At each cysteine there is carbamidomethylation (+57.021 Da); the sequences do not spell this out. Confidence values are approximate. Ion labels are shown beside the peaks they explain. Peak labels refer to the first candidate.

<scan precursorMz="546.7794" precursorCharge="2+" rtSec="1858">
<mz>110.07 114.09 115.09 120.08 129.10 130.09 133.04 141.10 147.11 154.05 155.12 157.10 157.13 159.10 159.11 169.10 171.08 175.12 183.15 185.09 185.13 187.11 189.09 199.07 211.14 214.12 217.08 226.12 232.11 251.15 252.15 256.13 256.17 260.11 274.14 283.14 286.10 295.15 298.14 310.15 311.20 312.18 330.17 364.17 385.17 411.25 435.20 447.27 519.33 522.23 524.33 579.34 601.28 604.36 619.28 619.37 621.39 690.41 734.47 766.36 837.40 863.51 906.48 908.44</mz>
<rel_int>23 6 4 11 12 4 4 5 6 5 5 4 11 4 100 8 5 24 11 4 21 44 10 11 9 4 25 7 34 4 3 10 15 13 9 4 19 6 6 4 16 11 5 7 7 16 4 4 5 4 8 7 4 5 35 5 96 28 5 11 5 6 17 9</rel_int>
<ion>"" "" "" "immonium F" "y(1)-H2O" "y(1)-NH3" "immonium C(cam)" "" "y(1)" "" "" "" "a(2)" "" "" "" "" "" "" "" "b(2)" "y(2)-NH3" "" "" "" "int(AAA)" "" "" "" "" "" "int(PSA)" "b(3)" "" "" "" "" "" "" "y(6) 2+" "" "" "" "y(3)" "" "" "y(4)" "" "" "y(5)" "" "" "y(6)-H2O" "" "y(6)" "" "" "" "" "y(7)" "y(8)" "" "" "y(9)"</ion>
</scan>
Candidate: LAAAFPSACGK
Conf.: confident
Modified residues: only the fixed ones
Formula: C48H77N13O14S
Precursor error: +0.8 ppm
Matched intensity: 27%
Bonds covered: 8 of 10
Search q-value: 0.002
Source protein: Phosphoenolpyruvate carboxykinase, cytosolic [GTP] (PCK1, P35558)
Taxon: Homo sapiens
Observed mass: 1091.544 Da
Termini: one end was not made by the enzyme
Order not shown by the fragments: L1-A2, C9-G10

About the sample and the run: Sample source (organism): Homo sapiens. Digestion of the proteins employed trypsin. For these measurements the instrument was Q Exactive and fragmentation was done by HCD.